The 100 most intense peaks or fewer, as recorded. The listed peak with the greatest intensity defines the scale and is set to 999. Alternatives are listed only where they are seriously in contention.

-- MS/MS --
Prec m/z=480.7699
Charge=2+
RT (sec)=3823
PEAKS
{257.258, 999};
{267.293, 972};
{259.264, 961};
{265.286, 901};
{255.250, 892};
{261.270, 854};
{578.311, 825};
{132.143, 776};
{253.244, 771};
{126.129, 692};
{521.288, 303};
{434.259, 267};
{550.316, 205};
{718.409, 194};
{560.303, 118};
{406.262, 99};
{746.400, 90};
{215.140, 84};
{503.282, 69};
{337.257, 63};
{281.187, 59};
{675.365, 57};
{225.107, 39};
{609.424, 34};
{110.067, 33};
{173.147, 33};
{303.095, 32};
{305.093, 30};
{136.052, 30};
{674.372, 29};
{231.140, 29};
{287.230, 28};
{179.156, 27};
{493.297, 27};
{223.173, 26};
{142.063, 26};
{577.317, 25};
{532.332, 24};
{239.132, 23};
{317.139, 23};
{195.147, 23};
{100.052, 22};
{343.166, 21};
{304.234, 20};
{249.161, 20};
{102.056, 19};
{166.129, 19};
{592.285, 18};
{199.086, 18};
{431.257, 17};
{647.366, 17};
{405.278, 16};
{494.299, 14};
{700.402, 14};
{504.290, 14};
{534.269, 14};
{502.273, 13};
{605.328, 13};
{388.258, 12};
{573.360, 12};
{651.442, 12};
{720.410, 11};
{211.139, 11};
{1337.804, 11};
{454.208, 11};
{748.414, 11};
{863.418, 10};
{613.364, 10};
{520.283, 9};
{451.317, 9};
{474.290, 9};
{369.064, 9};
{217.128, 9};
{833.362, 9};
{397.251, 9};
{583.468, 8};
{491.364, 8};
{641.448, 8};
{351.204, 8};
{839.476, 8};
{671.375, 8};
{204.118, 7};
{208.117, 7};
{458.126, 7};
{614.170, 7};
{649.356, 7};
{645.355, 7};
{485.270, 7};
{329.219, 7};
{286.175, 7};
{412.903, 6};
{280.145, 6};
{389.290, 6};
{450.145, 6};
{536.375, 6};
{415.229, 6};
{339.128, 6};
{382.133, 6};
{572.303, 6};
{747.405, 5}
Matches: {"(+304.21)-ESGPAPV": "good, 95%"}
Modified residues: a TMTpro tag on the N-terminus; Chemical formula: C36[13C]7H70N8[15N]2O14; Theoretical neutral mass: 959.5249 Da; Intensity explained: 34%; Cleavages seen: 5 of 6; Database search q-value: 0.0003
Fragment matches: 102.056 imm E, 126.129 reporter, 132.143 reporter, 215.140 y2, 286.175 y3, 406.262 a1, 434.259 b1, 493.297 a2, 494.299 a2 isotope, 503.282 b2-H2O, 504.290 b2-H2O isotope, 521.288 b2, 550.316 a3, 560.303 b3-H2O, 578.311 b3, 647.366 a4, 675.365 b4, 718.409 a5, 746.400 b5, 747.405 b5 isotope

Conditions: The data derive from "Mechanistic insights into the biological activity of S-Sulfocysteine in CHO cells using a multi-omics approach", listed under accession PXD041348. Sample: Cricetulus griseus. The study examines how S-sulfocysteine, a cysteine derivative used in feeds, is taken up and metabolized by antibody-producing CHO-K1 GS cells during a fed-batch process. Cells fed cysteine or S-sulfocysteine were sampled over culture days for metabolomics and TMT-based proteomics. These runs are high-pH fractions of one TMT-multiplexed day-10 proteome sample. Sample details: run type: fraction series; strain: CHO-K1 GS; material: cells; extract: tryptic peptides, high pH reversed-phase fraction; fraction: fraction 1. The protease here was trypsin. Spectra from timsTOF Pro.